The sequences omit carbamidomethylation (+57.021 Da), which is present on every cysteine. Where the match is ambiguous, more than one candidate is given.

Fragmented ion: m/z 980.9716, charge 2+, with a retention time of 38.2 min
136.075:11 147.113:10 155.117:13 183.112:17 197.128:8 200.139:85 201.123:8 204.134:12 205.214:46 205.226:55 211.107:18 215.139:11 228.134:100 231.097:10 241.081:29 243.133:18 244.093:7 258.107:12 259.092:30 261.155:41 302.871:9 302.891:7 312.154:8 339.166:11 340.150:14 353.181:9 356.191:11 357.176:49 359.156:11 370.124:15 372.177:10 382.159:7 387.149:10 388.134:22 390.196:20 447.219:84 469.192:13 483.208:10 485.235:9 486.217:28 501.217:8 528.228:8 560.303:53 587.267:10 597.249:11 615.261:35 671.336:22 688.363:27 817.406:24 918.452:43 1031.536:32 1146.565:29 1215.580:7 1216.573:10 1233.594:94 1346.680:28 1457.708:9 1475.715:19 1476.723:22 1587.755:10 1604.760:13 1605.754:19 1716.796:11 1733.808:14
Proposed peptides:
  NLQ[Deamidated]EEISDLTEQLGEGGK | 99%
Modified residues: deamidation on Q3
Elemental formula: C81H133N21O35
Calculated monoisotopic mass: 1959.9273 Da
Backbone bonds with an ion: 16 of 17
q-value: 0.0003
Protein: Myosin-6 (Myh6, Q02566)
Residues: 1506-1523
Neutral mass: 1959.929 Da
Matched peaks: y(1) = 147.113, y(2) = 204.134, y(3) = 261.155, y(4) = 390.196, y(5) = 447.219, y(6) = 560.303, y(7) = 688.363, y(8) = 817.406, y(9) = 918.452, y(10) = 1031.536, y(11) = 1146.565, y(12) = 1233.594, y(13) = 1346.680, y(14) = 1475.715, y(15) = 1604.760, y(16) = 1733.808, b(2) = 228.134, b(3) = 357.176, b(4) = 486.217, b(5) = 615.261, y(7)-NH3 = 671.336, y(12)-H2O = 1215.580, y(12)-NH3 = 1216.573, y(14)-H2O = 1457.708, b(2)-NH3 = 211.107, b(3)-H2O = 339.166, b(3)-NH3 = 340.150, b(4)-NH3 = 469.192, b(5)-H2O = 597.249, a(2) = 200.139, a(5) = 587.267, int(IS-H2O) = 183.112, int(LT-H2O) = 197.128, int(IS) = 201.123, int(LT) = 215.139, int(TE) = 231.097, int(Q[Deamidated]E-H2O) = 241.081, int(LQ[Deamidated]) = 243.133, int(GEG) = 244.093, int(EQ) = 258.107, int(Q[Deamidated]E) = 259.092, int(TEQ) = 359.156, int(Q[Deamidated]EE-H2O) = 370.124, int(LQ[Deamidated]E) = 372.177, int(Q[Deamidated]EE) = 388.134, int(LQ[Deamidated]EE) = 501.217, y(14) M+1 = 1476.723, y(15) M+1 = 1605.754

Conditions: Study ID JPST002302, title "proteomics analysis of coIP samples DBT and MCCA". Sample source (organism): Mus musculus. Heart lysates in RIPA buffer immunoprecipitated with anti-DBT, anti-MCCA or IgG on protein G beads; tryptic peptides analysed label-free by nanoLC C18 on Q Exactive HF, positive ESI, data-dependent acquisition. Sample conditions: treatment: anti-MCCA antibody pull-down. The proteins were cleaved with trypsin. Fragmentation mode: HCD.